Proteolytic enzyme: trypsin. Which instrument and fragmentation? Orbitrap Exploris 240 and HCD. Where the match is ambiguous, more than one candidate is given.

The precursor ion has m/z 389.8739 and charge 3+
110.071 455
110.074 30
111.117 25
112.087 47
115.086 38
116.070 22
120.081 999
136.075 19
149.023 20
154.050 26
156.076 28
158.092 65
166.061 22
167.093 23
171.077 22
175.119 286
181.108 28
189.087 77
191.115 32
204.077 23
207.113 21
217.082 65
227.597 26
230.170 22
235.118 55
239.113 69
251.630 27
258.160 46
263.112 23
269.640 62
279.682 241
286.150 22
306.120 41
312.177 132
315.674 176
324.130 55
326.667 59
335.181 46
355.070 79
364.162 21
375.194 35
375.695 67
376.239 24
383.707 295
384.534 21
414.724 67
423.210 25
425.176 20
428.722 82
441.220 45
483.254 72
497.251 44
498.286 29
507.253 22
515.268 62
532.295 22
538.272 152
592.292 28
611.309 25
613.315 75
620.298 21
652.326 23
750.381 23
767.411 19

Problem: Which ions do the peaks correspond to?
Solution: 175.119: y1, 312.177: y2, 441.220: y3, 538.272: y4, 269.640: y4^2, 258.160: b2^2, 315.674: b3^2, 428.722: b5^2, 497.251: b6^2, 158.092: y1-17, 423.210: y3-18, 498.286: b2-17, 613.315: b3-17, 364.162: internal PEH, 110.071: imm(H), 112.087: imm(R-17), 230.170: intact tag

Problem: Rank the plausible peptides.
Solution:
  [+229.1629]-ERDPEHR | 0.99

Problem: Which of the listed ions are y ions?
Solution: y1, y2, y3 and y4.

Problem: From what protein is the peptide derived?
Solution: Vitamin K epoxide reductase complex subunit 1-like protein 1 (Vkorc1l1, Q6TEK5), residues 41 to 47.

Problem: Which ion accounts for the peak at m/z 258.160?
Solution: The ion b2^2 gives the peak at m/z 258.160; it corresponds to the first 2 residues (ER), charge 2+.